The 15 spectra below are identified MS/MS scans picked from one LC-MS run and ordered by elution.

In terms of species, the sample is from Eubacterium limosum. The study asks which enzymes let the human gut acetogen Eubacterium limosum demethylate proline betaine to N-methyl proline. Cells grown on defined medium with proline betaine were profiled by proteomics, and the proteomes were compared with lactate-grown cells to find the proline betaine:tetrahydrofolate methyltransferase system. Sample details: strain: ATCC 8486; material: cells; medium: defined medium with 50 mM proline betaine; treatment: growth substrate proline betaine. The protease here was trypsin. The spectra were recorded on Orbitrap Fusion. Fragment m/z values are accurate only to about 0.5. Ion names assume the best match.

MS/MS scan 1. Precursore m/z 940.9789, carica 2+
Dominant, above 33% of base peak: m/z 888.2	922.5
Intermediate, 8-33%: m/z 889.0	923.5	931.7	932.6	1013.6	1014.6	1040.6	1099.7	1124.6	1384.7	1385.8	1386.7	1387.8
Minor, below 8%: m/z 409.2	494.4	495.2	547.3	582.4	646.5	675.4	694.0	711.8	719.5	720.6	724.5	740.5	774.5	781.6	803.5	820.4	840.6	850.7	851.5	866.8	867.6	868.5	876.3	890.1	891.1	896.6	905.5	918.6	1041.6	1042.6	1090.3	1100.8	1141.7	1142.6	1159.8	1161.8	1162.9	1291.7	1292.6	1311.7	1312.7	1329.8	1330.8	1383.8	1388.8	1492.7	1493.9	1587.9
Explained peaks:
y5	675.4
y6	803.5
y8	1013.6
y9	1141.7
y11	1311.7
y14^2	820.4
b7	740.5
b8	868.5
b14	1587.9
y9-17	1124.6
b8-17	851.5
p-18^2	931.7
y8 iso1	1014.6
y9 iso1	1142.6
y11 iso1	1312.7
Possible sequences:
1. LQAEQGIQPLQDEHFK - 0.99
Modifications: none
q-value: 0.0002
Measured neutral mass: 1879.943 Da

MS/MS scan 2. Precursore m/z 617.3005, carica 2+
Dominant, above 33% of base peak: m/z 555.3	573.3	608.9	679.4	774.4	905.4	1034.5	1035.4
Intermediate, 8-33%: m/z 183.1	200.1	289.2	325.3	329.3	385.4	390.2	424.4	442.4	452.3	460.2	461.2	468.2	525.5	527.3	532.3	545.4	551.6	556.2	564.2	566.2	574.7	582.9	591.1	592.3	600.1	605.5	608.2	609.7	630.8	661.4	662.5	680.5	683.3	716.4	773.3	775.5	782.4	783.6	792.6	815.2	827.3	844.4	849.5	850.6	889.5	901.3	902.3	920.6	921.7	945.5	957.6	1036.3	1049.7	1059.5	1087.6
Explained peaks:
y3	390.2
y4	461.2
y5	532.3
y6	661.4
y7	774.4
y8	905.4
y9	1034.5
b2	200.1
b4	460.2
b5	573.3
b7	773.3
b8	844.4
b9	901.3
b10	1087.6
b2-17	183.1
b5-18	555.3
a10	1059.5
p-18^2	608.2
b5-18 iso1	556.2
y7 iso1	775.5
y9 iso1	1035.4
Possible sequences:
1. AQEMLEAAGWK - 0.99
Modifications: none
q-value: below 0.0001
Measured neutral mass: 1232.586 Da

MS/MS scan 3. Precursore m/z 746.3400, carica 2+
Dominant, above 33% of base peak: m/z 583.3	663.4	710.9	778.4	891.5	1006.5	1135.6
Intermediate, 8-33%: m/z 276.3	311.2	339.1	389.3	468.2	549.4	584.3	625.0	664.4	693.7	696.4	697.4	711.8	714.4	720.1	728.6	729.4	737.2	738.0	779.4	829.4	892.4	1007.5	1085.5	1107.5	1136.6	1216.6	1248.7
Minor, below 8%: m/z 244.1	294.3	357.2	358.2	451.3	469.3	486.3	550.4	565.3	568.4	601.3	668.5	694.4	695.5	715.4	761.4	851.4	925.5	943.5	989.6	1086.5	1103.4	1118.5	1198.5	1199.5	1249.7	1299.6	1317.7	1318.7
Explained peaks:
y2	276.3
y3	389.3
y4	549.4
y5	663.4
y6	778.4
y7	891.5
y8	1006.5
y9	1135.6
y9^2	568.4
y10	1248.7
y10^2	625.0
b2	244.1
b3	357.2
b4	486.3
b5	601.3
b6	714.4
b7	829.4
b8	943.5
b9	1103.4
b10	1216.6
b11	1317.7
y6-17	761.4
y8-17	989.6
y9-17	1118.5
b3-18	339.1
b4-18	468.2
b5-18	583.3
b6-18	696.4
b8-18	925.5
b9-18	1085.5
b10-18	1198.5
b10-17	1199.5
b11-18	1299.6
p-18^2	737.2
y4 iso1	550.4
y5 iso1	664.4
b6 iso1	715.4
y6 iso1	779.4
y7 iso1	892.4
y8 iso1	1007.5
y9 iso1	1136.6
y10 iso1	1249.7
b11 iso1	1318.7
Possible sequences:
1. ENIEDLDNC[Carbamidomethyl]ITR - 0.99
Modifications: carbamidomethylation on C9
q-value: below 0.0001
Measured neutral mass: 1490.665 Da

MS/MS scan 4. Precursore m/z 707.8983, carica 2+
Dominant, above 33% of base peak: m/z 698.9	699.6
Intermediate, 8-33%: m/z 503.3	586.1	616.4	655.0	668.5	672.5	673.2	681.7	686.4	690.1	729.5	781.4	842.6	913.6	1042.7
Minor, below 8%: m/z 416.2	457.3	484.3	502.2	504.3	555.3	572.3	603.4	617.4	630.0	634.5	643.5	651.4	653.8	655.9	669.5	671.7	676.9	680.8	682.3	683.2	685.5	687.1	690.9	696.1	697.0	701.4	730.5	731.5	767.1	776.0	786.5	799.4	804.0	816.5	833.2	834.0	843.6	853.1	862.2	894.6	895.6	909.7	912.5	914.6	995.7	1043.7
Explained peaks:
y3	416.2
y4	503.3
y5	616.4
y6	729.5
y7	842.6
y8	913.6
y9	1042.7
y10^2	586.1
b4	502.2
b6	686.4
b7	799.4
b8	912.5
b4-18	484.3
b5-18	555.3
b6-18	668.5
b7-18	781.4
b8-18	894.6
p-18^2	698.9
y4 iso1	504.3
y5 iso1	617.4
y6 iso1	730.5
y7 iso1	843.6
y8 iso1	914.6
y9 iso1	1043.7
Possible sequences:
1. EDKEALLLSLQR - 0.99
Modifications: none
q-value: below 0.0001
Measured neutral mass: 1413.782 Da

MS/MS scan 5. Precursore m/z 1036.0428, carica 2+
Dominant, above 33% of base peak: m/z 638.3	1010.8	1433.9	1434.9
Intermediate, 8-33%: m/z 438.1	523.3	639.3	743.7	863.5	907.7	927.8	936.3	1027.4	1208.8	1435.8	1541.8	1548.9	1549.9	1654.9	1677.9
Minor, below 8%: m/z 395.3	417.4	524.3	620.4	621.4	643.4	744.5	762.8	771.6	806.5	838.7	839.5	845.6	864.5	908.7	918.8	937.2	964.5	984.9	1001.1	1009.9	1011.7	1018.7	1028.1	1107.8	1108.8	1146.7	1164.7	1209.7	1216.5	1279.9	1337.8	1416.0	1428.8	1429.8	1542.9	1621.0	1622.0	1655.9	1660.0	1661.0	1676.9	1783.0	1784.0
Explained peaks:
y4	417.4
y6	643.4
y7	806.5
y10	1107.8
y11	1208.8
y12	1279.9
y14	1433.9
y15	1548.9
y16	1676.9
y18^2	936.3
b4	395.3
b5	523.3
b6	638.3
b9	863.5
b10	964.5
b12	1164.7
b14	1428.8
b15	1541.8
b16	1654.9
b17	1783.0
y14-18	1416.0
y16-17	1660.0
b6-18	620.4
b6-17	621.4
b12-18	1146.7
y8 or y17^2	907.7
p-18^2	1027.4
b5 iso1	524.3
b6 iso1	639.3
b9 iso1	864.5
y10 iso1	1108.8
y11 iso1	1209.7
b14 iso1	1429.8
y14 iso1	1434.9
b15 iso1	1542.9
y15 iso1	1549.9
b16 iso1	1655.9
y16-17 iso1	1661.0
b17 iso1	1784.0
Possible sequences:
1. SIGHQDPGATSITYLIQAAK - 0.99
Modifications: none
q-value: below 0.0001
Measured neutral mass: 2070.071 Da

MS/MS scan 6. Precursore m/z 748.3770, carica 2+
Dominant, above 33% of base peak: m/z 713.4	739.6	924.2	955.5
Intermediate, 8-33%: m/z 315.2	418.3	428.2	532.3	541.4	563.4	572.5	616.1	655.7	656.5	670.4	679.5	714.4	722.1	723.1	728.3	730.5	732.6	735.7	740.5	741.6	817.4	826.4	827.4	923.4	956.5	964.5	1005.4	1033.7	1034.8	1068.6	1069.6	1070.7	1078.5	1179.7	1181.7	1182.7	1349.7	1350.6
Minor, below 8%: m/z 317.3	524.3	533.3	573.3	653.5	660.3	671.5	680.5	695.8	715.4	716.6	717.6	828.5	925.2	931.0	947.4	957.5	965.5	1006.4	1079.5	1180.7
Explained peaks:
y3	317.3
y4	418.3
y5	532.3
y6	679.5
y7	826.4
y8	955.5
y9	1068.6
y10	1181.7
b3	315.2
b4	428.2
b5	541.4
b6	670.4
b7	817.4
b8	964.5
b9	1078.5
b12	1349.7
b5-17	524.3
b6-17	653.5
b8-17	947.4
p-18^2	739.6
b6 iso1	671.5
y6 iso1	680.5
y7 iso1	827.4
y8 iso1	956.5
b8 iso1	965.5
y9 iso1	1069.6
b9 iso1	1079.5
y10 iso1	1182.7
b12 iso1	1350.6
Possible sequences:
1. NAELLEM[Oxidation]FNTGLK - 0.99
Modifications: oxidation on M7
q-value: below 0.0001
Measured neutral mass: 1494.739 Da

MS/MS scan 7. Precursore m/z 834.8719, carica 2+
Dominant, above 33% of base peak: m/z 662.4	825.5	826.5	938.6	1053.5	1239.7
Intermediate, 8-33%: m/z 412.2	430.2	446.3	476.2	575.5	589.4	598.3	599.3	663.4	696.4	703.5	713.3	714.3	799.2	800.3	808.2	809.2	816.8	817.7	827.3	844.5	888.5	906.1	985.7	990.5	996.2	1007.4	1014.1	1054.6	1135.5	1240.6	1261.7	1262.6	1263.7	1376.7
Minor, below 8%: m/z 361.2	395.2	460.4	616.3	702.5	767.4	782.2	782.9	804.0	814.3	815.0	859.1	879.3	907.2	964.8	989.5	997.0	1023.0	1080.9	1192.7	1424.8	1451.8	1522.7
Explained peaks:
y4	446.3
y5	575.5
y6	662.4
y7	825.5
y8	938.6
y9	1053.5
y10	1239.7
b4	430.2
b5	616.3
b7	844.5
b8	1007.4
b12	1451.8
b4-18	412.2
b5-18	598.3
b6-18	713.3
b8-18	989.5
b8-17	990.5
y6 iso1	663.4
y9 iso1	1054.6
y10 iso1	1240.6
Possible sequences:
1. EGNEWDIYSEDLAK - 0.99
Modifications: none
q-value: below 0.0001
Measured neutral mass: 1667.729 Da

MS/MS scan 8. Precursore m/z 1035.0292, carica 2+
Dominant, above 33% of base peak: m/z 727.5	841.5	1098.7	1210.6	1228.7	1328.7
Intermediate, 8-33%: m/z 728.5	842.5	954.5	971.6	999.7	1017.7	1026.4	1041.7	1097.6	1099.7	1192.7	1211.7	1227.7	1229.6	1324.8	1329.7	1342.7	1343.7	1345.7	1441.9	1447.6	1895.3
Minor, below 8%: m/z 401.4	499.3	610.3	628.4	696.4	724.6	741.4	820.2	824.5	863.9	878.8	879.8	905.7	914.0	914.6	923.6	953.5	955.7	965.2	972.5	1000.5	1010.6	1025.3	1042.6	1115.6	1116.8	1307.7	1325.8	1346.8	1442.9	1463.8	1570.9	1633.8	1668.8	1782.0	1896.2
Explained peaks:
y3	401.4
y6	727.5
y7	841.5
y9	1041.7
y10	1098.7
y11	1227.7
y12	1328.7
y13	1441.9
y14	1570.9
y17^2	914.0
b6	628.4
b7	741.4
b8	842.5
b9	971.6
b11	1115.6
b12	1228.7
b13	1342.7
b16	1668.8
b17	1782.0
b6-18	610.3
b7-17	724.6
b9-18	953.5
b10-18	1010.6
b11-18	1097.6
b13-18	1324.8
y8 or b9-17	954.5
b12-18 or y11-17	1210.6
p-18^2	1026.4
y6 iso1	728.5
b9 iso1	972.5
y9 iso1	1042.6
y10 iso1	1099.7
b12 iso1	1229.6
b13-18 iso1	1325.8
y12 iso1	1329.7
b13 iso1	1343.7
y13 iso1	1442.9
Possible sequences:
1. IEAGQEITEGSINPNDILR - 0.99
Modifications: none
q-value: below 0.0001
Measured neutral mass: 2068.044 Da

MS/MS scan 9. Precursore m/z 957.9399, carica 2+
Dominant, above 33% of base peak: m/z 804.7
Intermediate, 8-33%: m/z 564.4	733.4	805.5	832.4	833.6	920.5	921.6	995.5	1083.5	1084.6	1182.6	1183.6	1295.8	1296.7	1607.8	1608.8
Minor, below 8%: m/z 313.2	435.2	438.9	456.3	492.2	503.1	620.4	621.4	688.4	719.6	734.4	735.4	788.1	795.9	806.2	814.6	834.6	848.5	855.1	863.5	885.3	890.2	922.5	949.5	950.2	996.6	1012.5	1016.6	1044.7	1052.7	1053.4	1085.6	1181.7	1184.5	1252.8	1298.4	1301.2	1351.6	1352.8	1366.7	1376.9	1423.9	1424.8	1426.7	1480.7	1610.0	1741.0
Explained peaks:
y3	435.2
y4	564.4
y6	734.4
y7	863.5
y8	920.5
y9	1083.5
y10	1182.6
y11	1295.8
y12	1366.7
y13	1423.9
y15	1607.8
y15^2	804.7
b4	492.2
b6	620.4
b7	733.4
b8	832.4
b9	995.5
b10	1052.7
b11	1181.7
b13	1351.6
b14	1480.7
b16	1741.0
b8-18	814.6
b6 iso1	621.4
y6 iso1	735.4
y8 iso1	921.6
b9 iso1	996.6
y9 iso1	1084.6
y10 iso1	1183.6
y11 iso1	1296.7
b13 iso1	1352.8
y15 iso1	1608.8
Possible sequences:
1. FC[Carbamidomethyl]PSGAIVYGEAVEMER - 0.99
Modifications: carbamidomethylation on C2
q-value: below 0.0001
Measured neutral mass: 1913.865 Da

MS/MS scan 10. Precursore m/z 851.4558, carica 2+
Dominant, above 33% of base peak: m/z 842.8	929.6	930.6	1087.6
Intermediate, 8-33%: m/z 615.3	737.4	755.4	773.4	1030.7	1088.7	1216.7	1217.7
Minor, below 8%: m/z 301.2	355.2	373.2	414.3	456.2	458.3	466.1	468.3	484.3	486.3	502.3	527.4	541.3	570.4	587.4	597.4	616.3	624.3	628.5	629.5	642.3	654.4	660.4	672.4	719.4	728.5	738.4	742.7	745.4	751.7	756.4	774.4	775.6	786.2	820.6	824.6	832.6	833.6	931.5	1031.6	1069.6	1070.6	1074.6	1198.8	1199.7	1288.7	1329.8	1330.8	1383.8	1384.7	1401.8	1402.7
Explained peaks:
y3	301.2
y4	414.3
y5	527.4
y6	628.5
y8	832.6
y9	929.6
y10	1030.7
y11	1087.6
y12	1216.7
y13	1329.8
b4	373.2
b5	486.3
b6	615.3
b7	672.4
b8	773.4
b13	1288.7
b14	1401.8
y11-18	1069.6
y12-18	1198.8
b5-18	468.3
b6-18	597.4
b8-18	755.4
b14-18	1383.8
p-18^2	842.8
b6 iso1	616.3
y6 iso1	629.5
b8-18 iso1	756.4
b8 iso1	774.4
y9 iso1	930.6
y10 iso1	1031.6
y11 iso1	1088.7
y12 iso1	1217.7
y13 iso1	1330.8
b14-18 iso1	1384.7
b14 iso1	1402.7
Possible sequences:
1. LSGDLEGTPGFTIIGPK - 0.99
Modifications: none
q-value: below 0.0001
Measured neutral mass: 1700.897 Da

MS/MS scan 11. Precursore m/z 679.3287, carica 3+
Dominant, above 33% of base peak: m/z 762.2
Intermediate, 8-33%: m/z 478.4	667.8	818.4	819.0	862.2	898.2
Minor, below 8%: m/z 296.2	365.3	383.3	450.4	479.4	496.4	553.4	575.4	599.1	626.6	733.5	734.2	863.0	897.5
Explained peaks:
y11^2	626.6
y13^2	733.5
y14^2	762.2
y15^2	818.4
y16^2	862.2
y17^2	897.5
b4-18	383.3
b5-18	496.4
Possible sequences:
1. ELASLGDVFVEDAFGSSHR - 0.90
Modifications: none
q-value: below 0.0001
Measured neutral mass: 2034.964 Da

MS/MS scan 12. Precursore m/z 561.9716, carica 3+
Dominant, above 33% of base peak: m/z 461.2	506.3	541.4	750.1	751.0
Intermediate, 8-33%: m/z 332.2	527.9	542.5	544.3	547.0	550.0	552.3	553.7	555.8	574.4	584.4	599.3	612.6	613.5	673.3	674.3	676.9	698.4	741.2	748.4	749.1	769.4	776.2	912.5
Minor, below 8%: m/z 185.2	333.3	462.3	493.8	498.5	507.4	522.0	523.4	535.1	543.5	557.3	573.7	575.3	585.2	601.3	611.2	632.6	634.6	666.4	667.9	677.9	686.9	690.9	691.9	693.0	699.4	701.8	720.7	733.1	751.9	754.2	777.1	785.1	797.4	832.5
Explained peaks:
y3	332.2
y4	461.2
y5	574.4
y6	673.3
y9^2	493.8
y13^2	690.9
y14^2	748.4
b6	599.3
b7	698.4
b8	797.4
b9	912.5
b10^2	506.3
b11^2	555.8
b12^2	612.6
b13^2	676.9
b15^2	769.4
y5-17	557.3
b11-18^2	547.0
y4 iso1	462.3
y5 iso1	575.3
y6 iso1	674.3
b7 iso1	699.4
Possible sequences:
1. GMDPVVVVDVVLENAK - 0.99
Modifications: none
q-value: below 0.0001
Measured neutral mass: 1682.893 Da

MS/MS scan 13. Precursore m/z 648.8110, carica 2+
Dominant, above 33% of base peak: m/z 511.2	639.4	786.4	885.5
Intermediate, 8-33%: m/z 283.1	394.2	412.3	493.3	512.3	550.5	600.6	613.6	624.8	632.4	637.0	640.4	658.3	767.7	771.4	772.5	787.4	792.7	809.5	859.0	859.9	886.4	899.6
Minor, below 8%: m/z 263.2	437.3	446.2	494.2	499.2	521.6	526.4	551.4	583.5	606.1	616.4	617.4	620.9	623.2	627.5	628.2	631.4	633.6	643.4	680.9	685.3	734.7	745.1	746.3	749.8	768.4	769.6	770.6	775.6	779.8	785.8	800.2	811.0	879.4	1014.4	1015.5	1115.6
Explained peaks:
y2	283.1
y3	412.3
y4	511.2
y5	658.3
y6	771.4
y7	899.6
b4	526.4
b6	786.4
b7	885.5
b8	1014.4
b9	1115.6
y3-18	394.2
y4-18	493.3
b6-18	768.4
y4 iso1	512.3
y6 iso1	772.5
b6 iso1	787.4
b7 iso1	886.4
b8 iso1	1015.5
Possible sequences:
1. SYFQLFVETY - 0.99
Modifications: none
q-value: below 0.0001
Measured neutral mass: 1295.607 Da

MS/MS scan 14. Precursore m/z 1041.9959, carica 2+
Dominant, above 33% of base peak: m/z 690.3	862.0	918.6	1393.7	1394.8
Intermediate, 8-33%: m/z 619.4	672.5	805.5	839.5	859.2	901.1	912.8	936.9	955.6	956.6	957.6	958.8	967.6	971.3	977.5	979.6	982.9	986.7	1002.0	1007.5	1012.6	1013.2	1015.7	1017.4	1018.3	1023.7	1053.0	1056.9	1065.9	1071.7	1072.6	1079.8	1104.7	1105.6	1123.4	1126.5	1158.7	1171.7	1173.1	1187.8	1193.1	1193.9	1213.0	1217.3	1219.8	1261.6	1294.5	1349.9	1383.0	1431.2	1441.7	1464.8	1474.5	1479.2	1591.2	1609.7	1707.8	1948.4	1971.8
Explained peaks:
y8	979.6
y9	1126.5
y12	1393.7
y13	1464.8
y15	1707.8
b5	619.4
b6	690.3
b10	1104.7
b12	1349.9
b14	1609.7
b6-18	672.5
b10 iso1	1105.6
y12 iso1	1394.8
Possible sequences:
1. YLVDQAPGLFNMEMLIDN - 0.90
Modifications: none
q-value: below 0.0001
Measured neutral mass: 2081.977 Da

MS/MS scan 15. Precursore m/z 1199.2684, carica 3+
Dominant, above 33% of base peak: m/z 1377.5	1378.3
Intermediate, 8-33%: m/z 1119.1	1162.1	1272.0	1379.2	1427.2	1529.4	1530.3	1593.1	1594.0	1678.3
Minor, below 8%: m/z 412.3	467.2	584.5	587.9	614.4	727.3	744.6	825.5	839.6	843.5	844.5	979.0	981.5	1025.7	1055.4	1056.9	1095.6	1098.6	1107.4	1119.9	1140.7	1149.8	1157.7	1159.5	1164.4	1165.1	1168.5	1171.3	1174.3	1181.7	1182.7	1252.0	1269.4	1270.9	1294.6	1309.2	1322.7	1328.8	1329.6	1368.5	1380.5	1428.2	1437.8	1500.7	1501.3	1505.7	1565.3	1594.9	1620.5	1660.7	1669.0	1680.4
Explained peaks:
y10	1095.6
y12	1322.7
y15^2	839.6
y24^2	1328.8
y25^2	1377.5
y30^2	1593.1
y32^2	1678.3
y32^3	1119.1
b4	412.3
b8	744.6
b9	843.5
b8-17	727.3
b9-18	825.5
b9 iso1	844.5
Possible sequences:
1. IQGIGAGFVPDTLNTGVYDEIIKVDNEDAFATGR - 0.90
Modifications: none
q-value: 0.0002
Measured neutral mass: 3594.783 Da